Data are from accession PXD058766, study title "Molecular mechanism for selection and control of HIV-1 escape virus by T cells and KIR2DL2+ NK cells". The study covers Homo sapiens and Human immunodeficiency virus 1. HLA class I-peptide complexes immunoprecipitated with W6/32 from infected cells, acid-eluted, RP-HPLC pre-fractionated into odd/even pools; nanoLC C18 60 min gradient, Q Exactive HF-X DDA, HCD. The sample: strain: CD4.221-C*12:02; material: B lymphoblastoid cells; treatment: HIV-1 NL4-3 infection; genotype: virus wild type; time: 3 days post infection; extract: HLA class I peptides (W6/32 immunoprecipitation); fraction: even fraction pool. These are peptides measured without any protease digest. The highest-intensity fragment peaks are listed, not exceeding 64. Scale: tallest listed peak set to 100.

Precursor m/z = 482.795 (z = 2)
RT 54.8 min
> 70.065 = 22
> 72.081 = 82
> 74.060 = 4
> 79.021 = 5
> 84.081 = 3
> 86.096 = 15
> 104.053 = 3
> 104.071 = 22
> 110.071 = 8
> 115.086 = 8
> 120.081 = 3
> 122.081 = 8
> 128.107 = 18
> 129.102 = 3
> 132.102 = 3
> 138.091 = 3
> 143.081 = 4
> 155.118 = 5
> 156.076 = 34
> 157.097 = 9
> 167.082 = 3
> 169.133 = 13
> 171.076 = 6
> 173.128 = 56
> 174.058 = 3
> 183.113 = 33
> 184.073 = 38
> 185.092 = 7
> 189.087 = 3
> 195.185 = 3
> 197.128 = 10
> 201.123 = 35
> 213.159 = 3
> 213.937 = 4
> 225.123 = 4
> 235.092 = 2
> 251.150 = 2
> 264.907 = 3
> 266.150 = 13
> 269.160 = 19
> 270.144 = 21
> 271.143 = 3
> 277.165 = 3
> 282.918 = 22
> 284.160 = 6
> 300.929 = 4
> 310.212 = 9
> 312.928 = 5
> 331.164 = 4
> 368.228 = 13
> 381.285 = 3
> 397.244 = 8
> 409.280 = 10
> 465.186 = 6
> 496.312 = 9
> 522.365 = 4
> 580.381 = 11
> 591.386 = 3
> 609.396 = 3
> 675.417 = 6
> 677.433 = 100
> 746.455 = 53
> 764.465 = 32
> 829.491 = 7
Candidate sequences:
  VTSPVLVIH | 99%
Formula: C45H77N11O12 | Theoretical neutral mass: 963.5753 Da | Cleavages seen: 6 of 8 | Protein: Alpha/beta hydrolase domain-containing protein 17C (ABHD17C, Q6PCB6) | Position in protein: 264-272 | Residues whose order the peaks leave open: V1-T2, V5-L6
Fragment ions:
- 156.076: y1 +H
- 269.160: y2 +I
- 368.228: y3 +V
- 580.381: y5 +VL
- 677.433: y6 +P
- 764.465: y7 +S
- 201.123: b2 +VT
- 251.150: y2-H2O
- 746.455: y7-H2O
- 183.113: b2-H2O
- 270.144: b3-H2O
- 173.128: a2
- 157.097: internal SP-CO
- 167.082: internal SP-H2O
- 169.133: internal PV-CO
- 171.076: internal TS-H2O
- 185.092: internal SP
- 189.087: internal TS
- 197.128: internal PV
- 213.159: internal VL
- 266.150: internal SPV-H2O
- 284.160: internal SPV
- 310.212: internal PVL
- 397.244: internal SPVL
- 409.280: internal PVLV
- 522.365: internal PVLVI
- 70.065: immonium P
- 72.081: immonium V
- 74.060: immonium T
- 86.096: immonium L/I
- 110.071: immonium H